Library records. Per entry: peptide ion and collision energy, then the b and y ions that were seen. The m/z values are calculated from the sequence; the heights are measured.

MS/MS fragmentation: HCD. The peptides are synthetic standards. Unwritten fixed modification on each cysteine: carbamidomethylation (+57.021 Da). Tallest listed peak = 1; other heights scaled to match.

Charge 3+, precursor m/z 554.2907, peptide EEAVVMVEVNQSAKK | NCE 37
147.113;0.140 <y1>
259.092;0.210 <b2>
275.208;0.110 <y2>
330.130;0.120 <b3>
346.245;0.090 <y3>
429.198;0.040 <b4>
433.277;0.170 <y4>
452.248;0.100 <y8++>
501.783;0.240 <y9++>
528.266;0.040 <b5>
561.336;0.110 <y5>
567.303;0.230 <y10++>
616.837;0.130 <y11++>
659.307;0.040 <b6>
675.378;0.500 <y6>
774.447;0.570 <y7>
903.489;1.000 <y8>
1002.558;0.710 <y9>
1133.598;0.280 <y10>

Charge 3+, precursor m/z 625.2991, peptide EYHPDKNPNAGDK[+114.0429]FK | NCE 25
147.113;0.020 <y1>
293.113;0.010 <b2>
294.181;0.010 <y2>
430.172;0.380 <b3>
491.225;0.010 <b8++>
495.754;0.270 <y8++>
536.319;0.050 <y3>
548.246;0.060 <b9++>
552.775;0.020 <y9++>
583.765;0.060 <b10++>
616.823;0.050 <y10++>
651.346;0.030 <y4>
669.789;0.030 <b12++>
674.336;0.030 <y11++>
708.367;0.170 <y5>
722.863;1.000 <y12++>
770.347;0.030 <b6>
779.405;0.140 <y6>
791.392;0.080 <y13++>
864.392;0.020 <b14++>
884.390;0.040 <b7>
893.448;0.030 <y7>
990.500;0.070 <y8>
1104.543;0.020 <y9>

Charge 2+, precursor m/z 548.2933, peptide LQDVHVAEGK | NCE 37
147.113;0.240 <y1>
204.134;1.000 <y2>
242.150;0.550 <b2>
297.156;0.030 <b5++>
320.674;0.220 <y6++>
333.177;0.200 <y3>
346.690;0.010 <b6++>
357.177;0.620 <b3>
370.208;0.080 <y7++>
404.214;0.810 <y4>
427.722;0.090 <y8++>
456.245;0.050 <b4>
491.751;0.110 <y9++>
503.282;0.660 <y5>
593.304;0.290 <b5>
640.341;0.730 <y6>
692.373;0.170 <b6>
739.410;0.320 <y7>
763.410;0.090 <b7>
854.437;0.860 <y8>
892.452;0.060 <b8>
949.474;0.020 <b9>
982.495;0.130 <y9>

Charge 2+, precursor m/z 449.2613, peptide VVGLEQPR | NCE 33
175.119;0.030 <y1>
199.144;0.140 <b2>
256.166;0.050 <b3>
272.172;0.050 <y2>
399.727;0.010 <y7++>
400.230;0.070 <y3>
529.273;0.120 <y4>
642.357;0.050 <y5>
699.378;1.000 <y6>
798.447;0.100 <y7>

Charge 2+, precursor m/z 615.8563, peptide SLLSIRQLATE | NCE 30
148.060;0.961 <y1>
201.123;0.805 <b2>
249.108;1.000 <y2>
314.207;0.130 <b3>
320.145;0.117 <y3>
399.745;0.065 <b7++>
401.239;0.065 <b4>
415.740;0.078 <y7++>
456.287;0.052 <b8++>
491.806;0.039 <b9++>
515.798;0.039 <y9++>
542.330;0.039 <b10++>
561.288;0.013 <y5>
670.425;0.143 <b6>
717.389;0.234 <y6>
798.483;0.156 <b7>
830.473;0.260 <y7>
911.567;0.416 <b8>
917.505;0.779 <y8>
982.604;0.753 <b9>
1030.589;0.520 <y9>
1083.652;0.117 <b10>

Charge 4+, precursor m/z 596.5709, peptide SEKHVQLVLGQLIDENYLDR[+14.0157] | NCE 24
189.135;0.020 <y1>
217.082;0.010 <b2>
304.162;0.060 <y2>
407.231;0.050 <b11+++>
417.246;0.220 <y3>
444.926;0.080 <b12+++>
461.261;0.020 <b8++>
469.714;0.050 <y7++>
482.621;0.060 <b13+++>
517.803;0.080 <b9++>
526.256;0.030 <y8++>
546.314;0.060 <b10++>
580.309;0.130 <y4>
581.304;0.020 <b5>
582.798;0.020 <y9++>
610.343;0.910 <b11++>
656.346;0.030 <b17+++>
666.885;1.000 <b12++>
694.352;0.180 <y5>
723.427;0.140 <b13++>
780.941;0.130 <b14++>
823.394;0.130 <y6>
845.462;0.050 <b15++>
902.484;0.120 <b16++>
938.421;0.610 <y7>
984.015;0.020 <b17++>
1034.599;0.010 <b9>
1051.505;0.070 <y8>

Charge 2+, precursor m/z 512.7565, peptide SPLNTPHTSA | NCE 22
177.087;0.080 <y2>
185.092;0.250 <b2>
278.135;0.070 <y3>
298.176;0.230 <b3>
374.193;0.070 <b7++>
412.219;0.210 <b4>
415.194;0.050 <y4>
420.714;0.130 <y8++>
424.717;0.320 <b8++>
468.233;0.260 <b9++>
469.241;0.510 <y9++>
512.246;1.000 <y5>
613.294;0.310 <y6>
727.337;0.460 <y7>
747.378;0.170 <b7>
840.421;0.360 <y8>

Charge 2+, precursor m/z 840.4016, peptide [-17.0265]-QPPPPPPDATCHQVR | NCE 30
175.119;0.050 <y1>
209.092;0.430 <b2>
274.187;0.020 <y2>
306.145;0.520 <b3>
402.246;0.020 <y3>
403.198;0.110 <b4>
539.305;0.020 <y4>
542.254;0.090 <y9++>
590.780;0.420 <y10++>
639.306;0.890 <y11++>
687.833;0.750 <y12++>
699.336;0.020 <y5>
736.359;1.000 <y13++>
800.383;0.040 <y6>
871.420;0.150 <y7>
986.447;0.030 <y8>
1083.500;0.180 <y9>
1180.553;0.470 <y10>
1277.606;0.580 <y11>
1374.658;0.220 <y12>
1471.711;0.050 <y13>
1505.684;0.010 <b14>